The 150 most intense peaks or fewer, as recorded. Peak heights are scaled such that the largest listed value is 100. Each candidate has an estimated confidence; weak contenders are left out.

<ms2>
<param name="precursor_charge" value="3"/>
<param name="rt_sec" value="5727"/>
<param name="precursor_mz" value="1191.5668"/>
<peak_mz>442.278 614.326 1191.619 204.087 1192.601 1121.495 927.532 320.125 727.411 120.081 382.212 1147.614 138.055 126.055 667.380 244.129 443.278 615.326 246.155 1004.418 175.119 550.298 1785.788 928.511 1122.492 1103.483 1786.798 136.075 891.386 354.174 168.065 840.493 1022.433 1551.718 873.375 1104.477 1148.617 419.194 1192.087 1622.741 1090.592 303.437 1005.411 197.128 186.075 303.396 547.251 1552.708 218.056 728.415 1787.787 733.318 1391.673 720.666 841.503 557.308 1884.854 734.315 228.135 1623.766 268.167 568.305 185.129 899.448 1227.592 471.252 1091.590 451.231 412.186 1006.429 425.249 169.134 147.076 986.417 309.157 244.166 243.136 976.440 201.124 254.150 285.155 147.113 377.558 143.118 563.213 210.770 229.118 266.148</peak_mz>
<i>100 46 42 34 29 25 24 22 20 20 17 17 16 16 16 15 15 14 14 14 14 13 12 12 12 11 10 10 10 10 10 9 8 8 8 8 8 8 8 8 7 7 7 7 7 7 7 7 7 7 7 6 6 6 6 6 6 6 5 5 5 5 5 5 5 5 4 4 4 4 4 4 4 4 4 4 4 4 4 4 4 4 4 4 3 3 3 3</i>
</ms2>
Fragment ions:
Imm-F	120.081
Imm-Y	136.075
internal-VP-CO	169.134
y1	175.119
internal-VP	197.128
internal-SL	201.124
internal-VQ	228.135
y2	246.155
internal-PVG	254.150
internal-PVA	268.167
internal-VQG	285.155
b3	320.125
internal-PVGQ	382.212
b4	419.194
y4-NH3	425.249
y4	442.278
y4 13C	443.278
b5	547.251
y5	557.308
y6	614.326
y6 13C	615.326
y7	727.411
y7 13C	728.415
b7	733.318
b7 13C	734.315
y8	840.493
y8 13C	841.503
b9-H2O	873.375
b9	891.386
y9	927.532
b10-H2O	1004.418
b10	1022.433
y10	1090.592
y10 13C	1091.590
b11-H2O	1103.483
b11-H2O 13C	1104.477
b11	1121.495
b11 13C	1122.492
y11	1147.614
y11 13C	1148.617
y13	1391.673
y14	1551.718
y15	1622.741
Putative IDs:
#1 DGFVQGEGTMVPVGQSVVYAC(cam)DEGYSLIGDPVAR - 99%
Molecular formula: C155H238N40O53S2
Calculated mass: 3571.6599 Da
Precursor error: +5.2 ppm
Intensity explained: 59%
Bonds covered: 20 of 33
Protein: Complement component C7 (C7, D3YXF5)
Residues: 579-612

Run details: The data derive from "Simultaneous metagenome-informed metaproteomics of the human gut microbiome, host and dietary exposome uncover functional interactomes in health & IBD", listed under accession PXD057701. Species in the dataset: Homo sapiens and Mus musculus. Enzyme: trypsin. Dissociation method: HCD.